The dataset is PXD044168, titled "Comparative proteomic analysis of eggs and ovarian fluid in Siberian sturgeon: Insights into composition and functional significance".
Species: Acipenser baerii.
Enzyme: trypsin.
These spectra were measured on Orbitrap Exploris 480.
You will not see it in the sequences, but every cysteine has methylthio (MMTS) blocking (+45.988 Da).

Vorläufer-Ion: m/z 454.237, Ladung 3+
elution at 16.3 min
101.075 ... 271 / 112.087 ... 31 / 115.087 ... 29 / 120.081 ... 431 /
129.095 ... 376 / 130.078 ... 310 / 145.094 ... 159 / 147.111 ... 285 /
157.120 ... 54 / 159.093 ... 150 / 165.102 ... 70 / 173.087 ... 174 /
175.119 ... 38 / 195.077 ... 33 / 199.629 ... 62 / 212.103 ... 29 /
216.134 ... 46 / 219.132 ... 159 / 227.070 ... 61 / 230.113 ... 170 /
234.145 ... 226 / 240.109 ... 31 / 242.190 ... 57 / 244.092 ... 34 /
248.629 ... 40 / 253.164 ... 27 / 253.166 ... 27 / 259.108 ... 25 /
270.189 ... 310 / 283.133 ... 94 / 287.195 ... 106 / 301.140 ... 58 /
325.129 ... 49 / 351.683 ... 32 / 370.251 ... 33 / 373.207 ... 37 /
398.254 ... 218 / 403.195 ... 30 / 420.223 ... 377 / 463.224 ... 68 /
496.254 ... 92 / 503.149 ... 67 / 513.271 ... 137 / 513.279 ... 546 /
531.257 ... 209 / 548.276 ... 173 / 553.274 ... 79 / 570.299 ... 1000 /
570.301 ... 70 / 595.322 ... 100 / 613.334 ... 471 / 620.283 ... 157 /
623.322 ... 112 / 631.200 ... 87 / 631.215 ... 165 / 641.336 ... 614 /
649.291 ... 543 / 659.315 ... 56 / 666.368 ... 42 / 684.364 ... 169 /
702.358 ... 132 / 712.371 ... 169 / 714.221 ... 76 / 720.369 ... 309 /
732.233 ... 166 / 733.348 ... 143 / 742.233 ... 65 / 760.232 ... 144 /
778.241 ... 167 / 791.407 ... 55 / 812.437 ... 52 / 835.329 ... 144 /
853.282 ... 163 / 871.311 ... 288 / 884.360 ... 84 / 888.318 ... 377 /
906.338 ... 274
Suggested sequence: RLQDGAATQWSK - 0.99
Monoisotopic mass: 1359.6895 Da | Share of listed intensity explained: 45% | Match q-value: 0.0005 | Neutral mass: 1359.689 Da | Residues whose order the peaks leave open: R1-L2
Assignments: 147.11 y1+ | 234.15 y2+ | 420.22 y3+ | 548.28 y4+ | 720.37 y6+ | 791.41 y7+ | 270.19 b2+ | 398.25 b3+ | 199.63 b3++ | 513.28 b4+ | 570.30 b5+ | 641.34 b6+ | 712.37 b7+ | 216.13 y2-H2O+ | 403.20 y3-NH3+ | 531.26 y4-NH3+ | 702.36 y6-H2O+ | 351.68 y6-H2O++ | 253.17 b2-NH3+ | 496.25 b4-NH3+ | 248.63 b4-NH3++ | 553.27 b5-NH3+ | 623.32 b6-H2O+ | 370.25 a3+ | 212.10 internal TQ-H2O | 230.11 internal TQ | 244.09 internal QD | 112.09 imm(R-NH3) | 159.09 imm(W)